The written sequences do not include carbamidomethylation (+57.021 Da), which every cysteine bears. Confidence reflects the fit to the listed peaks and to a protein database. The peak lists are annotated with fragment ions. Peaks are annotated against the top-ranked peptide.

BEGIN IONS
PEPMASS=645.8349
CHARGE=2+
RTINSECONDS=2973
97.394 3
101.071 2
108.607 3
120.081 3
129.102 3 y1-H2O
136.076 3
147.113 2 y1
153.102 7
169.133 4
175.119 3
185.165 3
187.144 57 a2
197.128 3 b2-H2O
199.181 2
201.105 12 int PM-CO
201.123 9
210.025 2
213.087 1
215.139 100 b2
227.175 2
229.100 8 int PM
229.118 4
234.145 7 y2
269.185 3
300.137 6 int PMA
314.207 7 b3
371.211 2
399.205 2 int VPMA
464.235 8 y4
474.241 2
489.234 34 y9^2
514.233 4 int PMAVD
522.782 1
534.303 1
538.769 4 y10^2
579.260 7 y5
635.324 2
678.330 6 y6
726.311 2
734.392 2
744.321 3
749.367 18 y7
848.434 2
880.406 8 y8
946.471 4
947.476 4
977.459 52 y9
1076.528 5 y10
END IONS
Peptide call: TLVPMAVDTESK
Chance of being right: 99%
Theoretical neutral mass: 1289.6537 Da
Share of listed intensity explained: 81%
Bond coverage: 9 of 11
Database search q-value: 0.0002
Protein match: 14-3-3 domain-containing protein (PLOB_00047451, A0ABN8PSS7)
Species: Porites lobata
Observed mass: 1289.655 Da
Residues whose order the peaks leave open: T1-L2, T9-E10

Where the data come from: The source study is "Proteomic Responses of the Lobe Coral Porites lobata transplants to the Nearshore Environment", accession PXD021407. The sample was sourced from Porites lobata. Coral host S9 fraction in 6 M urea, centrifuged to remove zooxanthellae; reduced, alkylated, trypsin-digested; nanoLC C18 (5-35% acetonitrile, 90 min) on Q Exactive, top-20 DDA, triplicate injections, QC every 5th injection. Experimental condition: material: coral fragment; extract: host S9 post-mitochondrial protein fraction, tryptic digest. Digest: trypsin. Note that the data were acquired on Q Exactive with HCD fragmentation.